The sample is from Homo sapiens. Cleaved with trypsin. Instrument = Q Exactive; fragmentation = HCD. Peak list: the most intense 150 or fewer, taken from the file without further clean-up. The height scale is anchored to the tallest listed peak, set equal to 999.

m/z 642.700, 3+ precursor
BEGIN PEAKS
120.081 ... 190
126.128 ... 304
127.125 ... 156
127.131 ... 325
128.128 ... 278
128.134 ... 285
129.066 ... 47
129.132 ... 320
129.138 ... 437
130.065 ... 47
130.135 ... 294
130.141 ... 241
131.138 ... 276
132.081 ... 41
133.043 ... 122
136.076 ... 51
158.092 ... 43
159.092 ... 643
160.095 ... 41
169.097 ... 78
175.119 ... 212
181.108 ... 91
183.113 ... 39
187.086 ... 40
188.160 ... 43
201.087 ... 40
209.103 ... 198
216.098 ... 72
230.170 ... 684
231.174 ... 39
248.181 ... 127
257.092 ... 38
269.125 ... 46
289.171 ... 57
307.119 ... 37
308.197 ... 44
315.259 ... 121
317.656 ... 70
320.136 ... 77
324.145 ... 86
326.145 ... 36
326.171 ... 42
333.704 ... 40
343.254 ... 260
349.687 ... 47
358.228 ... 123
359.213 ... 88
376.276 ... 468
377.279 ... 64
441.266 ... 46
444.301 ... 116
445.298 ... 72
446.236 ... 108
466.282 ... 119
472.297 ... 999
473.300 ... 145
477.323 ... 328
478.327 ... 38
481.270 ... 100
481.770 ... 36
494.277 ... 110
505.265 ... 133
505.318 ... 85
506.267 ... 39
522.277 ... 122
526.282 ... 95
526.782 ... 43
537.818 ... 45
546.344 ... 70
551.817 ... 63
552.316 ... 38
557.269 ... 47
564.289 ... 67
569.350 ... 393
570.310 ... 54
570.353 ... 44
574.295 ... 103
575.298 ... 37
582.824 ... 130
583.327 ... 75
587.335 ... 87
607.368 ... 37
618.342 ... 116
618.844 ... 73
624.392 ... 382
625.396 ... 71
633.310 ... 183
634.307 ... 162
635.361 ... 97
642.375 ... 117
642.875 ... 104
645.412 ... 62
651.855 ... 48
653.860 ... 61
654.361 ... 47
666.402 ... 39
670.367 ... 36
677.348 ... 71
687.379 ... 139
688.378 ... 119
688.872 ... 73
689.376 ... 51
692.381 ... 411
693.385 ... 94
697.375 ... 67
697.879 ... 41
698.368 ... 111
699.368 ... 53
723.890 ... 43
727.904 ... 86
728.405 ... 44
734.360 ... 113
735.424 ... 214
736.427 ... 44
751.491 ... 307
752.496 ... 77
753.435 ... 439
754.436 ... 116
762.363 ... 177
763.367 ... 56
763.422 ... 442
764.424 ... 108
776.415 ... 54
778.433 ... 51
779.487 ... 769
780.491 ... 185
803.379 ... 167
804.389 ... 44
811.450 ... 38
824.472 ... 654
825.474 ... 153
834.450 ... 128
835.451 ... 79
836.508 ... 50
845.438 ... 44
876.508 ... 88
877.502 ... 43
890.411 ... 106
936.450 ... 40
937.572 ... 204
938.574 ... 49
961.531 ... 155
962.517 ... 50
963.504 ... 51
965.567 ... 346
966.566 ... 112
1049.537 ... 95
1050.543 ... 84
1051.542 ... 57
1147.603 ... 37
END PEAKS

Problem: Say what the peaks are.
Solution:
  472.297 b(2)
  779.487 b(5)
  230.170 tag ion
  824.472 y(5)
  159.092 W immonium
  376.276 y(1)
  753.435 y(4)
  129.138 reporter ion
  569.350 b(3)
  624.392 y(3)
  965.567 b(6)
  477.323 y(2)
  127.131 reporter ion
  129.132 reporter ion
  751.491 a(5)
  126.128 reporter ion
  130.135 reporter ion
  128.134 reporter ion
  128.128 reporter ion
  131.138 reporter ion
  343.254 b(1)
  130.141 reporter ion
  735.424 y(4)-H2O
  937.572 a(6)
  209.103 internal HA
  120.081 F immonium
  780.491 b(5) 13C
  127.125 reporter ion
  961.531 y(6)
  825.474 y(5) 13C
  473.300 b(2) 13C
  315.259 a(1)
  754.436 y(4) 13C
  444.301 a(2)
  734.360 internal PLWHAE
  966.566 b(6) 13C
  494.277 internal PPLW
  481.270 y(6)²⁺
  181.108 internal HA-CO
  587.335 b(8)²⁺
  324.145 internal WH
  727.904 y(10)²⁺
  752.496 a(5) 13C
  625.396 y(3) 13C
  377.279 y(1) 13C
  551.817 b(7)²⁺
  938.574 a(6) 13C
  651.855 b(9)²⁺
  736.427 y(4)-H2O 13C
  728.405 y(10)²⁺ 13C
  570.353 b(3) 13C
  308.197 internal PPL
  160.095 W immonium 13C
  201.087 internal AE
  666.402 b(4)
  231.174 tag ion 13C
  478.327 y(2) 13C
  552.316 b(7)²⁺ 13C
  607.368 y(3)-NH3
  1147.603 y(7)
  670.367 y(9)-H2O²⁺
  481.770 y(6)²⁺ 13C

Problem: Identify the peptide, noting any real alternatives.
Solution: (tmt)-LEPPLWHAEFTK(tmt)
Assignment confidence: 99%
Probable co-eluting peptide: (tmt)-QM(ox)EQISQFLQAAER (3+, m/z 642.00): y(1) 175.119, y(4) 446.236, b(2) 505.265, y(5) 574.295, b(3) 634.307, y(6) 687.379, b(4) 762.363, y(7) 834.450, y(9) 1049.537